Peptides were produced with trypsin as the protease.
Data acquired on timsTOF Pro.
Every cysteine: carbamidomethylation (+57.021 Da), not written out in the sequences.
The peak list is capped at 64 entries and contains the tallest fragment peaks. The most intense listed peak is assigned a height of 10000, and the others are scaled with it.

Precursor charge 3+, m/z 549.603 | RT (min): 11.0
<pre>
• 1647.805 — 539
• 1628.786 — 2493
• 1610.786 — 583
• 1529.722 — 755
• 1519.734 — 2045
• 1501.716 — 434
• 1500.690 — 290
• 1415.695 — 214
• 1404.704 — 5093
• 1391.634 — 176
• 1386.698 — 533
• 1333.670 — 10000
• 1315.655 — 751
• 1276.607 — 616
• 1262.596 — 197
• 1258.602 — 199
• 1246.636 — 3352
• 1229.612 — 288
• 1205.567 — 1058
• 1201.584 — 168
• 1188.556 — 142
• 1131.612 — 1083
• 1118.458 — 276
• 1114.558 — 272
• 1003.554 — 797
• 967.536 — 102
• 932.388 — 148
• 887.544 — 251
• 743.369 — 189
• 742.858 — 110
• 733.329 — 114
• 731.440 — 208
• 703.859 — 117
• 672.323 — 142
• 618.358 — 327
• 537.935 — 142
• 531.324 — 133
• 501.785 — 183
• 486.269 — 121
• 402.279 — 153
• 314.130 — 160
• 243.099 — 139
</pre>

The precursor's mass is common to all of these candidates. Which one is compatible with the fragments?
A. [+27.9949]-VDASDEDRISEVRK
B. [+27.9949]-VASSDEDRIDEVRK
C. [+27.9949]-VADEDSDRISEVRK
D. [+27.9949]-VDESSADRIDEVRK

Chosen: A ([+27.9949]-VDASDEDRISEVRK). Matched b and y ions: 14 for A, 4 for B, 10 for C and 6 for D.

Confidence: high, 85%
What each peak is:
m/z 243.099: b2
m/z 314.130: b3
m/z 402.279: y3
m/z 486.269: internal RISE
m/z 501.785: y8 2+
m/z 531.324: y4
m/z 618.358: y5
m/z 731.440: y6
m/z 887.544: y7
m/z 1131.612: y9
m/z 1229.612: y10-NH3
m/z 1246.636: y10
m/z 1315.655: y11-H2O
m/z 1333.670: y11
m/z 1386.698: y12-H2O
m/z 1404.704: y12
m/z 1500.690: b13
m/z 1501.716: y13-H2O
m/z 1519.734: y13